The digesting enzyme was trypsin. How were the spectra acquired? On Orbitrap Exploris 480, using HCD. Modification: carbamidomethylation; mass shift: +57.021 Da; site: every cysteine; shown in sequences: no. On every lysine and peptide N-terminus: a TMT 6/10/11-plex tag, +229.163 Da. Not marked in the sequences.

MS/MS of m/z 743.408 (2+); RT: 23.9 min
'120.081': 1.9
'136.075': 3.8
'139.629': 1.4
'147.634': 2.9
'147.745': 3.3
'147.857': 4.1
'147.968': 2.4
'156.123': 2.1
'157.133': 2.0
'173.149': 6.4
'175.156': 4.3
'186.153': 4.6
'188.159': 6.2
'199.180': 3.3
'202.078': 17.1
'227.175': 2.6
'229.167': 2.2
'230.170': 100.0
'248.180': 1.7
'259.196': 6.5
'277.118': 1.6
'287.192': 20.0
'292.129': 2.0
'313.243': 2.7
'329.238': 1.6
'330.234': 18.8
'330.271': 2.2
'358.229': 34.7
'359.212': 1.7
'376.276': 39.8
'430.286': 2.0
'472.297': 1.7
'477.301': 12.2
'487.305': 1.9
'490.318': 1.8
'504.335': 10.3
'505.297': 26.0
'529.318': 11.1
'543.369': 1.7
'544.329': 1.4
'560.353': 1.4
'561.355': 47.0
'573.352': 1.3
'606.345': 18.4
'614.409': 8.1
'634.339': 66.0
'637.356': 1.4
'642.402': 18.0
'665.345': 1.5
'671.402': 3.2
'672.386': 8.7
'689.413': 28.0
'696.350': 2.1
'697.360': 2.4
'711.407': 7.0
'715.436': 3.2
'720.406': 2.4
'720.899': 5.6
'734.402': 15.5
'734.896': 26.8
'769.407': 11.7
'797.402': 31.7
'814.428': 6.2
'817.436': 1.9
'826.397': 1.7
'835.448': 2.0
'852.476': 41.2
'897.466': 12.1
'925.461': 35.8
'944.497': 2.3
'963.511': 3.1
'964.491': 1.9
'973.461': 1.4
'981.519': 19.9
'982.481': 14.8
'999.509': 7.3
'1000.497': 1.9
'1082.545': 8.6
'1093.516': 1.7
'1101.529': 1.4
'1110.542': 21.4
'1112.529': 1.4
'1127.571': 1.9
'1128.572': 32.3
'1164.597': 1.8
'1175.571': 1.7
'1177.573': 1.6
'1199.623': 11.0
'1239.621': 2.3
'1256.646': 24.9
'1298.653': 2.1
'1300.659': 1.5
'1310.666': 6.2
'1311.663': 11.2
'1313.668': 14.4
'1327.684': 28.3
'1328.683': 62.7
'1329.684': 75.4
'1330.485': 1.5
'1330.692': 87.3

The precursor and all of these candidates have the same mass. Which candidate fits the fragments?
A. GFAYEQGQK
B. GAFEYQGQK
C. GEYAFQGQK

B: GAFEYQGQK.

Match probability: 0.99
Assigned peaks: 120.081 [Imm-F]; 136.075 [Imm-Y]; 230.170 [whole tag]; 259.196 [a1]; 277.118 [int. FE]; 287.192 [b1]; 292.129 [int. YQ]; 330.234 [a2]; 358.229 [b2]; 376.276 [y1]; 477.301 [a3]; 487.305 [y2-17]; 504.335 [y2]; 505.297 [b3]; 544.329 [y3-17]; 561.355 [y3]; 606.345 [a4]; 634.339 [b4]; 671.402 [y4-18]; 672.386 [y4-17]; 689.413 [y4]; 734.402 [p-18(2+)]; 734.896 [p-17(2+)]; 769.407 [a5]; 797.402 [b5]; 835.448 [y5-17]; 852.476 [y5]; 897.466 [a6]; 925.461 [b6]; 963.511 [y6-18]; 981.519 [y6]; 982.481 [b7]; 1082.545 [a8]; 1093.516 [b8-17]; 1110.542 [b8]; 1199.623 [y8]